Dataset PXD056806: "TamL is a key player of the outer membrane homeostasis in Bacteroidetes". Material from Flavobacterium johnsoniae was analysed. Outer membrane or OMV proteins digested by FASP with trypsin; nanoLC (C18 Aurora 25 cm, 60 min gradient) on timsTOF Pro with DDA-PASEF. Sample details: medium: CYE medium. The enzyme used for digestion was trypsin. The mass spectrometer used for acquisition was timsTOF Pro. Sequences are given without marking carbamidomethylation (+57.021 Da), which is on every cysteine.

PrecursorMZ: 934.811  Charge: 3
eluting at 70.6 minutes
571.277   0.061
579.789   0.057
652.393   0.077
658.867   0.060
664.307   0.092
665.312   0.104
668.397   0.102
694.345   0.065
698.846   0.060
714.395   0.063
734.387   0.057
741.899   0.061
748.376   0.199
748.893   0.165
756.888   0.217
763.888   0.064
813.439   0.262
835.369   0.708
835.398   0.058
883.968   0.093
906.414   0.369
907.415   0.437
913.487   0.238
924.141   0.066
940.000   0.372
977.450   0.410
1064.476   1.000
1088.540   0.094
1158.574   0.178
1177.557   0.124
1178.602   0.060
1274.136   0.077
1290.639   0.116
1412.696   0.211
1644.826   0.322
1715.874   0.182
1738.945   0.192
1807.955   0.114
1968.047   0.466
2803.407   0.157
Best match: QKYPNDEVIAPGTVIISAAGNCTDIR (0.90)
Intensity explained: 73% | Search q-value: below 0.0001 | Source protein: Phosphoribosylformylglycinamidine synthase (purL, A5FAQ1) | Order taken from the database: Q1-I9, P11-V14, G20-N21, C22-R26
Explained peaks: 664.307: y5; 835.369: y7 +GN; 906.414: y8 +A; 977.450: y9 +A; 1064.476: y10 +S; 1177.557: y11 +I; 1290.639: y12 +I; 1644.826: y16; 1715.874: y17 +A; 1158.574: b10; 579.789: b10(2+); 756.888: b14(2+); 813.439: b15(2+) +I; 1738.945: b16 +I; 913.487: b17(2+) +S; 1968.047: b19 +AA; 571.277: b10-NH3(2+); 698.846: b13-NH3(2+); 748.376: b14-NH3(2+); 1807.955: b17-H2O; 940.000: b18-H2O(2+)